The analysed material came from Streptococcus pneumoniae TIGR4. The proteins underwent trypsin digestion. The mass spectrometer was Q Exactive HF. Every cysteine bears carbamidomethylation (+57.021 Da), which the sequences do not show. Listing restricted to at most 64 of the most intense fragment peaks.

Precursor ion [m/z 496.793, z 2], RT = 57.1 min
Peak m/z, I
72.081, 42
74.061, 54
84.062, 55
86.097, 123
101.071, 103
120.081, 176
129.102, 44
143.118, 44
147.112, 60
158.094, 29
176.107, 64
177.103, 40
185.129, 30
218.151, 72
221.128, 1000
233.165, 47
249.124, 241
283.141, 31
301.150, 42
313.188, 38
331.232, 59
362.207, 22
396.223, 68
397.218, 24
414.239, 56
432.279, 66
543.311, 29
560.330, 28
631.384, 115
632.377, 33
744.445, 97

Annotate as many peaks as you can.
147.112 -> y1 +K | 218.151 -> y2 +A | 331.232 -> y3 +L | 432.279 -> y4 +T | 560.330 -> y5 +Q | 631.384 -> y6 +A | 249.124 -> b2 +TF | 362.207 -> b3 +L | 129.102 -> y1-H2O | 543.311 -> y5-NH3 | 74.061 -> a1 | 221.128 -> a2 | 185.129 -> int LA | 283.141 -> int AQT-H2O | 301.150 -> int AQT | 313.188 -> int LAQ | 86.097 -> Imm-L/I | 101.071 -> Imm-Q | 120.081 -> Imm-F

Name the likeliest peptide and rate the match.
- TFLAQTLAK | 99%

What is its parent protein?
ATP-dependent Clp protease ATP-binding subunit ClpX (clpX, P63791), residues 126 to 134.

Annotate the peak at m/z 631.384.
What appears at m/z 631.384 is y6, namely the last 6 residues (AQTLAK), charge 1+.

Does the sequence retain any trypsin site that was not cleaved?
None present.